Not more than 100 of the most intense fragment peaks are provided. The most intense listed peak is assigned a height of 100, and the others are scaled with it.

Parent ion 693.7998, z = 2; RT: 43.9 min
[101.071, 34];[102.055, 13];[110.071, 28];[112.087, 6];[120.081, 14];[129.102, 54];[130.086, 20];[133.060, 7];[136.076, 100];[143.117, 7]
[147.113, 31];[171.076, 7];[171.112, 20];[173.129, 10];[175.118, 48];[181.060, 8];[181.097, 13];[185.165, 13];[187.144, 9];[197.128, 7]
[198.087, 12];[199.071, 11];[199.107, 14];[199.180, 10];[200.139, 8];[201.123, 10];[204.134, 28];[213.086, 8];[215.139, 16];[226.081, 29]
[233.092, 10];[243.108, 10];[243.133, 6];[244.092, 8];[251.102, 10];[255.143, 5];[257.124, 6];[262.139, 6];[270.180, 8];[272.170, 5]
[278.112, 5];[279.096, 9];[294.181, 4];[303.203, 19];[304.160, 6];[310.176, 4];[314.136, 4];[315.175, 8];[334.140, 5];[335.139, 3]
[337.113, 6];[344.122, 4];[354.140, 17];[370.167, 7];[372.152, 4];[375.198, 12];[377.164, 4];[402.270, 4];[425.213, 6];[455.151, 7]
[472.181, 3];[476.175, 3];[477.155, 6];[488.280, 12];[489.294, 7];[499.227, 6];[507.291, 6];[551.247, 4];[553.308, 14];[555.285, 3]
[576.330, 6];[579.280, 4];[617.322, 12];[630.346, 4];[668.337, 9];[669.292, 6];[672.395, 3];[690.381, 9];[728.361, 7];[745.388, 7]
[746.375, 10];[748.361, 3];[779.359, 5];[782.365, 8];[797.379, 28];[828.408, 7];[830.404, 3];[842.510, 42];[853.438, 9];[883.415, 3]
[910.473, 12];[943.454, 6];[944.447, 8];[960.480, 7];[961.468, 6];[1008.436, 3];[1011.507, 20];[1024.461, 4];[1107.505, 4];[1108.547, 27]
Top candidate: QSYDM[Oxidation]QELAER with an M+1 precursor (0.65); alternatively QSYDM[Oxidation]Q[Deamidated]ELAER (0.20)
Neutral mass: 1385.585 Da (M+1 peak)
Explained peaks under the best match: 175.118 y(1), 304.160 y(2), 375.198 y(3), 488.280 y(4), 617.322 y(5), 745.388 y(6), 728.361 y(6)-NH3, 198.087 b(2)-H2O, 199.071 b(2)-NH3, 476.175 b(4)-H2O, 477.155 b(4)-NH3, 101.071 a(1), 102.055 imm E, 112.087 imm R-NH3, 136.076 imm Y

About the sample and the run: organism=Schistosoma mansoni. Sample conditions: material: male posterior third (back end); time: adult, 45 days after mouse infection; sex: male. Peptides were generated by digestion with trypsin.